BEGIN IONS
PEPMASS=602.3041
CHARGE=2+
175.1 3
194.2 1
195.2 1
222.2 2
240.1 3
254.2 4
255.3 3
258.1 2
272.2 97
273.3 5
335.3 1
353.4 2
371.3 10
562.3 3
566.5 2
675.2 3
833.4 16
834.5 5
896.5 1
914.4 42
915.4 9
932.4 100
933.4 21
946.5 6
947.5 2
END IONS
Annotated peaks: 175.1 is y1 | 240.1 is b2-H2O | 254.2 is y2-H2O | 258.1 is b2 | 272.2 is y2 | 353.4 is b3-H2O | 371.3 is b3 | 833.4 is y7 | 834.5 is y7 isotope | 914.4 is b8-H2O | 932.4 is b8 | 933.4 is b8 isotope | 946.5 is y8 | 947.5 is y8 isotope
Assignment: EKLPEGYDPR - 90%
Modified residues: none
Theoretical neutral mass: 1202.5932 Da
Precursor error: +0.4 ppm
Explained intensity: 91%
Cleavages seen: 4 of 9
Observed mass: 1202.594 Da
Residues whose order the peaks leave open: E1-K2, P4-D8

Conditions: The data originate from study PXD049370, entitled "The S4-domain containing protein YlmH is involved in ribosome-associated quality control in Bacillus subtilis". The sample derives from Bacillus subtilis subsp. subtilis str. 168. Sample details: strain: 168; material: cells; medium: LB; extract: anti-FLAG affinity pull-down, in-gel tryptic digest. The protein sample was treated with trypsin for digestion. Recorded on Q Exactive Plus. Fragment m/z values are accurate only to about 0.5.